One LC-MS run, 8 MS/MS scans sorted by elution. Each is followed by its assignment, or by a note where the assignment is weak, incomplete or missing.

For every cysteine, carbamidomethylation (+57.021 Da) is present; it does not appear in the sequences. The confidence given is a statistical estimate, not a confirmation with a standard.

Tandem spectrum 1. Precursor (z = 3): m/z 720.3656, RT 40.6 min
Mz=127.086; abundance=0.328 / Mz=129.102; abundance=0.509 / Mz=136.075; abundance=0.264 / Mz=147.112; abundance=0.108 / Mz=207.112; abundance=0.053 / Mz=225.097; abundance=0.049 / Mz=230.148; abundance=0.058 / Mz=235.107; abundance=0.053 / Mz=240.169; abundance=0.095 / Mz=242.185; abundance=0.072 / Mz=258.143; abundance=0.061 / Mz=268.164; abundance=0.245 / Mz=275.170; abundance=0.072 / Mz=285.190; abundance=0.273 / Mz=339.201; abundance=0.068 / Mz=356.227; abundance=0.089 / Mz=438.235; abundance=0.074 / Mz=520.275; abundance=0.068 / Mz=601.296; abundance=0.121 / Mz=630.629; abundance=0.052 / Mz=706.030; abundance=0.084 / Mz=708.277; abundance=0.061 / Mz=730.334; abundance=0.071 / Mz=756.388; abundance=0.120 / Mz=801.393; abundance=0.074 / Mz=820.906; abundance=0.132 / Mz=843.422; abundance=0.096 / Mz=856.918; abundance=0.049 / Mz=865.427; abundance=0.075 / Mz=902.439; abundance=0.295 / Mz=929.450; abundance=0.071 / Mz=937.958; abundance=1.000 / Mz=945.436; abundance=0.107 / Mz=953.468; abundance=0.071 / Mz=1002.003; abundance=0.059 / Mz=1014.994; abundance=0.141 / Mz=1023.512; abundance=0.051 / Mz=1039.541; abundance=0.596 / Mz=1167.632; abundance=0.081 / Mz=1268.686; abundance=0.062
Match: LK(+43.01)AYEDQTKPVLEYYQK, probability 85% or other, probability 15%
Modified residues: carbamylation on K2
Precursor error: -9.1 ppm
Share of listed intensity explained: 80%
Source protein: GTP:AMP phosphotransferase AK3, mitochondrial (AK3, Q9UIJ7)
Precursor neutral mass: 2158.075 Da
Stretches of unproven order: D6-Q7, P10-V11
Identified fragments:
147.112,y1
275.170,y2
438.235,y3
601.296,y4
730.334,y5
843.422,y6
1039.541,y8
520.275,y8++
1167.632,y9
1268.686,y10
756.388,y12++
820.906,y13++
902.439,y14++
937.958,y15++
1023.512,y16++
285.190,b2
356.227,b3
129.102,y1-H2O
258.143,y2-NH3
929.450,y15-NH3++
1014.994,y16-NH3++
268.164,b2-NH3
339.201,b3-NH3
207.112,int(AY-CO)
230.148,int(TK)
235.107,int(AY)
136.075,imm(Y)

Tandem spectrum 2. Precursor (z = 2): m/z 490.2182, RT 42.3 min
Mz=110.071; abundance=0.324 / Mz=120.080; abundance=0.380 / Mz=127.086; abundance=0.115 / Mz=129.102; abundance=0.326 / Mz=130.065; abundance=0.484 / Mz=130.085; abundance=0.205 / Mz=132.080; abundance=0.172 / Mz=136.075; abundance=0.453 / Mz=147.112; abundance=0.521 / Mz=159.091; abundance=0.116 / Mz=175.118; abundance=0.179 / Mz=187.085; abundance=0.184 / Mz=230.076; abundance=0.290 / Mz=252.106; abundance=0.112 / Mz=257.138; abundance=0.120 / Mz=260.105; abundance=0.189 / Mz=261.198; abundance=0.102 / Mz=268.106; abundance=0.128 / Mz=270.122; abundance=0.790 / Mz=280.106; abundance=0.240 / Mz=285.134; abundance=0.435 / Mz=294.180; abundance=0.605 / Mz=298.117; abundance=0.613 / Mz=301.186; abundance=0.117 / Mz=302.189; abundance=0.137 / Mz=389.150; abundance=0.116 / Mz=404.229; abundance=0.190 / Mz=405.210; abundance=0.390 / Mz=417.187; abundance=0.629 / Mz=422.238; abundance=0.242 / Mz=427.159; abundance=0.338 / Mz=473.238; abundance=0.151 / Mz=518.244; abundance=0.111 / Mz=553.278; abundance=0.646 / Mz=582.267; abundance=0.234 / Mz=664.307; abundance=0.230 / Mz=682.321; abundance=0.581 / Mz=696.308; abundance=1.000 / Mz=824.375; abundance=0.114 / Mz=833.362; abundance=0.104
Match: (-18.01)-EWEMQFK, probability 70% or other, probability 30%
Precursor neutral mass: 978.422 Da
Identified fragments:
147.112,y1
294.180,y2
422.238,y3
553.278,y4
682.321,y5
298.117,b2
427.159,b3
129.102,y1-H2O
130.085,y1-NH3
404.229,y3-H2O
405.210,y3-NH3
664.307,y5-H2O
280.106,b2-H2O
270.122,a2
260.105,int(MQ)
389.150,int(EMQ)
120.080,imm(F)
159.091,imm(W)

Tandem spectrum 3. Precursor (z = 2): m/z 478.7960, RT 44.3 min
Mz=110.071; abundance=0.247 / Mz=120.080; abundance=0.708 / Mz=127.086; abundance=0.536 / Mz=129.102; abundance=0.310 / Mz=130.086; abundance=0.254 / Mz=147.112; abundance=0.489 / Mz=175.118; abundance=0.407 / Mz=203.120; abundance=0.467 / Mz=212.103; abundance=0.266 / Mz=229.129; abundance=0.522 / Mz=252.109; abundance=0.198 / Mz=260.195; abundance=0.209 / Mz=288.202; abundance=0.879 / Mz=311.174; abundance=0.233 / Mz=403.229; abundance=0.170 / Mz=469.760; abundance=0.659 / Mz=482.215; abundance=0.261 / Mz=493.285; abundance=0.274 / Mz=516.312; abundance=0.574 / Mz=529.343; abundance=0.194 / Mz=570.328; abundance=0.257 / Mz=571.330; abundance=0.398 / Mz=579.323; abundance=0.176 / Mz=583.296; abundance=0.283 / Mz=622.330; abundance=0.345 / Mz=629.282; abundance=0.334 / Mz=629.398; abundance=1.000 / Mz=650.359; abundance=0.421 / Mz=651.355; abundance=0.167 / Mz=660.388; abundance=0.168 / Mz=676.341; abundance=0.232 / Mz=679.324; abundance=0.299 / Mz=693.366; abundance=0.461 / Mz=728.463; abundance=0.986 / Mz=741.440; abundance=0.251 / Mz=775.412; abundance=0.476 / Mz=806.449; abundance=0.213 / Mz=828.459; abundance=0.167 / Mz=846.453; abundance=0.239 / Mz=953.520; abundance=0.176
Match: GK(+43.01)VLIDIR, probability 80% or (+43.01)-GKVLIDIR, probability 10%
Same sequence; the site is what is uncertain.
Source protein: Activated RNA polymerase II transcriptional coactivator p15 (SUB1, P53999)
Precursor neutral mass: 955.577 Da
Identified fragments, taking the likeliest candidate:
175.118,y1
288.202,y2
403.229,y3
516.312,y4
629.398,y5
728.463,y6
229.129,b2
212.103,b2-NH3
311.174,b3-NH3

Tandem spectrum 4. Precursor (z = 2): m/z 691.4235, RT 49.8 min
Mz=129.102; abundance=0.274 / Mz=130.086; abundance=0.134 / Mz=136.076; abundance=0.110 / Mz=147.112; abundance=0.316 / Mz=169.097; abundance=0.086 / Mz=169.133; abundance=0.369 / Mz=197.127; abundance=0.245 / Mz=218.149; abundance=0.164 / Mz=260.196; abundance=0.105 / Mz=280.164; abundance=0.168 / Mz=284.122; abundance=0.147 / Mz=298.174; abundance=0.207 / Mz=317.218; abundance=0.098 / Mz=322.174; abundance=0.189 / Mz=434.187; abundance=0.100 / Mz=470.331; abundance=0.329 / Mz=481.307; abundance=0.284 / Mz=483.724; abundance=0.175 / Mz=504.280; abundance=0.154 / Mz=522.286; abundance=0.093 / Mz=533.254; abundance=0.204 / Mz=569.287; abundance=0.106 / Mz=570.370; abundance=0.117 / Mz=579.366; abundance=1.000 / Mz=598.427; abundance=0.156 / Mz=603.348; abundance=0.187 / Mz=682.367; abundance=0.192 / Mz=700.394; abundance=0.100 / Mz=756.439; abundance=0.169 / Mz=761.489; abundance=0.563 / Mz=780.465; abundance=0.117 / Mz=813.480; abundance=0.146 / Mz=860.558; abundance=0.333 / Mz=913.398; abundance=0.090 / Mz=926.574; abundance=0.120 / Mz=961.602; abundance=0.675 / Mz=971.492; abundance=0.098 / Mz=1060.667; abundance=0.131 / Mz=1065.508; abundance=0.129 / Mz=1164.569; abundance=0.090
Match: (-18.01)-EIPVTVYKPIIK, probability 75% or other, probability 25%
Precursor neutral mass: 1380.832 Da
Identified fragments:
147.112,y1
260.196,y2
470.331,y4
598.427,y5
761.489,y6
860.558,y7
961.602,y8
481.307,y8++
1060.667,y9
579.366,y10++
322.174,b3
522.286,b5
129.102,y1-H2O
130.086,y1-NH3
504.280,b5-H2O
603.348,b6-H2O
197.127,a2
280.164,int(PVT-H2O)
298.174,int(PVT)
136.076,imm(Y)

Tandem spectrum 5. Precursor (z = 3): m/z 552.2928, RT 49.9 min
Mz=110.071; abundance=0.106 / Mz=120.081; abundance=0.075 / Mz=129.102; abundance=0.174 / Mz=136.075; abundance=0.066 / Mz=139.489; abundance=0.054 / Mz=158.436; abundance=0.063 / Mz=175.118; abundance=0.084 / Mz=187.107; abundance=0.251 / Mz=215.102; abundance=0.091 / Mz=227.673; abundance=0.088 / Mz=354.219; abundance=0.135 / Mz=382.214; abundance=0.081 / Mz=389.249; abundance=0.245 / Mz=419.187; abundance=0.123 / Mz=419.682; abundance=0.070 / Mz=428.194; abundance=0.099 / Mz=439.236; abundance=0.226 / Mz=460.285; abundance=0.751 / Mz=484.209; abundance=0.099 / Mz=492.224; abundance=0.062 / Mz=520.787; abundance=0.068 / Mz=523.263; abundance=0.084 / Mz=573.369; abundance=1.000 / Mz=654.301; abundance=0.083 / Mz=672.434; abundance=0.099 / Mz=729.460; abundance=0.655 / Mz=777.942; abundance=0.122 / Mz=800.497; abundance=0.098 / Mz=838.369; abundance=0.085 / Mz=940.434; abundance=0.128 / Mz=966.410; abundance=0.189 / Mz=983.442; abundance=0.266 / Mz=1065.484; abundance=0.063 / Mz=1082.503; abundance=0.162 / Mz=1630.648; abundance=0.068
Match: DVK(+43.01)HMNSAGVLATLR, probability 90%
Modified residues: carbamylation on K3
Precursor error: -3.3 ppm
Share of listed intensity explained: 75%
Source protein: 3'(2'),5'-bisphosphate nucleotidase 1 (BPNT1, O95861)
Precursor neutral mass: 1653.857 Da
Stretches of unproven order: D1-V2, K3-H4, N6-S7, T13-L14
Identified fragments:
175.118,y1
389.249,y3
460.285,y4
573.369,y5
672.434,y6
729.460,y7
800.497,y8
215.102,b2
523.263,b4
654.301,b5
428.194,b7++
983.442,b9
492.224,b9++
1082.503,b10
419.187,b7-H2O++
419.682,b7-NH3++
966.410,b9-NH3
1065.484,b10-NH3
187.107,a2
110.071,imm(H)

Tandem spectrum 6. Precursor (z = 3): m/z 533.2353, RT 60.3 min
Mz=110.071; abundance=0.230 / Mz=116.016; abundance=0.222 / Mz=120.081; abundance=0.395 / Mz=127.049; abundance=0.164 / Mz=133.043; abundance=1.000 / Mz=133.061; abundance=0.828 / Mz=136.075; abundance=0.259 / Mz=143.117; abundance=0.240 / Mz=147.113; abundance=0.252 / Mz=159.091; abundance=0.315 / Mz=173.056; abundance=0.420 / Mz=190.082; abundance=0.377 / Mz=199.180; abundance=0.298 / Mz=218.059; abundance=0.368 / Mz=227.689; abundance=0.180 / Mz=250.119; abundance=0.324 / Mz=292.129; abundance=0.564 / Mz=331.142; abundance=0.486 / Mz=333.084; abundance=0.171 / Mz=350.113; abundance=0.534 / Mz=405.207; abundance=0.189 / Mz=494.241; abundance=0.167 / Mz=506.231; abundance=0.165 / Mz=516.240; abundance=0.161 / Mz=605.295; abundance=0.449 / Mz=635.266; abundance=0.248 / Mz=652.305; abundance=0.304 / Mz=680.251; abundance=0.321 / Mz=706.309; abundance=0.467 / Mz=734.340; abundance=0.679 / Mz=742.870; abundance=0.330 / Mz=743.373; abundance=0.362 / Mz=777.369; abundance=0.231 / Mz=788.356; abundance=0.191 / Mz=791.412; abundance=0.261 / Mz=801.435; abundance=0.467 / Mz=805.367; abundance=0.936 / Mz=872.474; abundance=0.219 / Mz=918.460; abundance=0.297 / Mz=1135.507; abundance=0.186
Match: VPSSYAEALCGLCGN, probability 99%
Modified residues: only the fixed ones
Precursor error: -4.5 ppm
Share of listed intensity explained: 52%
Source protein: IgGFc-binding protein (FCGBP, Q9Y6R7)
Precursor neutral mass: 1596.684 Da
Stretches of unproven order: V1-A6, C10-G11
Identified fragments:
133.061,y1
190.082,y2
350.113,y3
680.251,y6
605.295,b6
734.340,b7
805.367,b8
918.460,b9
1135.507,b11
173.056,y2-NH3
333.084,y3-NH3
516.240,b5-H2O
331.142,int(LCG)
635.266,int(PSSYAE)
133.043,imm(C(cam))
136.075,imm(Y)

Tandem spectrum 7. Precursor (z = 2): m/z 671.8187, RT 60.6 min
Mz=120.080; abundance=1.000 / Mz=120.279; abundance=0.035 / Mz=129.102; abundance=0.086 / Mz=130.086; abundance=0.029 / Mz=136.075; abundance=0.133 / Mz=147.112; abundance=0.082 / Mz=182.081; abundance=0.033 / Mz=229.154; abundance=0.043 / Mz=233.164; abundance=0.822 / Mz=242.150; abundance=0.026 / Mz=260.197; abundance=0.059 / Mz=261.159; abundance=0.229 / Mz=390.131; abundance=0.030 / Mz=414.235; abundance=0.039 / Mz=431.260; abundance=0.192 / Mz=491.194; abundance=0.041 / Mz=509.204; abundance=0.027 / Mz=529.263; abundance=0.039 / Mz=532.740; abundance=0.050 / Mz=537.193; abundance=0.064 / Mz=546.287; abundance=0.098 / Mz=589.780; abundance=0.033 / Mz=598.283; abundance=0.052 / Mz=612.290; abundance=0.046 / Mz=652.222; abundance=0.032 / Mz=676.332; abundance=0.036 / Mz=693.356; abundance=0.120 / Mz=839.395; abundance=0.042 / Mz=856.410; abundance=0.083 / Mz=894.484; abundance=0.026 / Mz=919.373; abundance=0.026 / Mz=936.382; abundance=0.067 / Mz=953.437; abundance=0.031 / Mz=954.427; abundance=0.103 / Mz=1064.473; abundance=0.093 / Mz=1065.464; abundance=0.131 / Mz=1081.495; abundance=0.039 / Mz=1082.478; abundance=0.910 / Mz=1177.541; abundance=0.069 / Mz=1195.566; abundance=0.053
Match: unknown
Precursor neutral mass: 1341.623 Da

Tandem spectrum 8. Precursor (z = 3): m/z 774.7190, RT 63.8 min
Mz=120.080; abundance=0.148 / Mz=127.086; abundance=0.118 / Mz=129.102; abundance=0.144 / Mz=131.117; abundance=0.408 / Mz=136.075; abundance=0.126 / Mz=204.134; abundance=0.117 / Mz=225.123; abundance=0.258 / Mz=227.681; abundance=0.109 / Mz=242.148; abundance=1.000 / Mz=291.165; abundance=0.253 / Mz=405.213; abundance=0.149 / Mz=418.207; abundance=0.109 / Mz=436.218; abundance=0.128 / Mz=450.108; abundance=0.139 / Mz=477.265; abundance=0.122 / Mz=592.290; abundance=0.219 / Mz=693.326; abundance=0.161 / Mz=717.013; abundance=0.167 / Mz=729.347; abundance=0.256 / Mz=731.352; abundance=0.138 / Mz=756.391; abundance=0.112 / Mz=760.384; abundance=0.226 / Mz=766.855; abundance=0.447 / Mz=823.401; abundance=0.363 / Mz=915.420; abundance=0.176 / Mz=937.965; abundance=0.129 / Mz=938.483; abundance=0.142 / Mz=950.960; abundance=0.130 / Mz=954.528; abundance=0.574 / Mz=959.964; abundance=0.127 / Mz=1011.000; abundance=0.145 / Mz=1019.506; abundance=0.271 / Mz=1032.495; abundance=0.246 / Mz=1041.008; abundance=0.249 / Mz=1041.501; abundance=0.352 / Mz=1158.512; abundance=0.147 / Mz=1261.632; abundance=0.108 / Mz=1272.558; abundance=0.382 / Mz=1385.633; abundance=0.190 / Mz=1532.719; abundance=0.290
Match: IQYTK(+43.01)IFINNEWHDSVSGK, probability 90%
Modified residues: carbamylation on K5
Precursor error: -3.8 ppm
Share of listed intensity explained: 68%
Source protein: Aldehyde dehydrogenase 1A1 (ALDH1A1, P00352)
Precursor neutral mass: 2321.135 Da
Stretches of unproven order: I1-Q2, T4-K5, N10-E11, S15-V16, G18-K19
Identified fragments:
204.134,y2
291.165,y3
477.265,y5
592.290,y6
729.347,y7
915.420,y8
1158.512,y10
1272.558,y11
1385.633,y12
693.326,y12++
1532.719,y13
766.855,y13++
823.401,y14++
1041.008,y17++
242.148,b2
405.213,b3
129.102,y1-H2O
950.960,y16-NH3++
1032.495,y17-NH3++
225.123,b2-NH3
418.207,int(YTK(+43.01)-H2O)
436.218,int(YTK(+43.01))
120.080,imm(F)
136.075,imm(Y)
1041.501,y17++ isotope

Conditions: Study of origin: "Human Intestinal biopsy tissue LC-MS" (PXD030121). The origin of the sample is Homo sapiens. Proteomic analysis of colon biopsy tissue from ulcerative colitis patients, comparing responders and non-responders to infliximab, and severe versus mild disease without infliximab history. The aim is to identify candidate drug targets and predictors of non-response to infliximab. Biopsy ground in liquid nitrogen, TCA/acetone precipitation, urea solubilisation, reduction/alkylation, trypsin digestion; EASY-nLC 1200 nanoflow LC, Orbitrap Exploris 480, label-free. Sample details: material: colon biopsy tissue; clinical group: severe ulcerative colitis; treatment: none (no infliximab history). Digestion of the proteins employed trypsin. Acquired on Orbitrap Exploris 480 with HCD.